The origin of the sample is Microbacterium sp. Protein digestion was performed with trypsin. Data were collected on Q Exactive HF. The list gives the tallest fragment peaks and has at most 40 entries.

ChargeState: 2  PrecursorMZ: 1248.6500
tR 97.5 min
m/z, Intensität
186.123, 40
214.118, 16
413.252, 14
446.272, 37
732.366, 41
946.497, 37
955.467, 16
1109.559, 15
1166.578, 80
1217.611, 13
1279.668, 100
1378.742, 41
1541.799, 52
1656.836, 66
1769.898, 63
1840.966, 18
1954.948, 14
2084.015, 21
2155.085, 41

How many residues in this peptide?
Peptide length = 23 residues.

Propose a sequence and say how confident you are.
{"NVKAENALDYVLGYTIGNDVTAR": 0.90}

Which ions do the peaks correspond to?
186.123 [a2]; 214.118 [b2]; 413.252 [b4]; 446.272 [y4]; 732.366 [y7]; 946.497 [y9]; 955.467 [b9]; 1109.559 [y10]; 1166.578 [y11]; 1217.611 [b11]; 1279.668 [y12]; 1378.742 [y13]; 1541.799 [y14]; 1656.836 [y15]; 1769.898 [y16]; 1840.966 [y17]; 1954.948 [y18]; 2084.015 [y19]; 2155.085 [y20]

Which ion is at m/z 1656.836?
Identity of m/z 1656.836: y15 - the last 15 residues (DYVLGYTIGNDVTAR), charge 1+.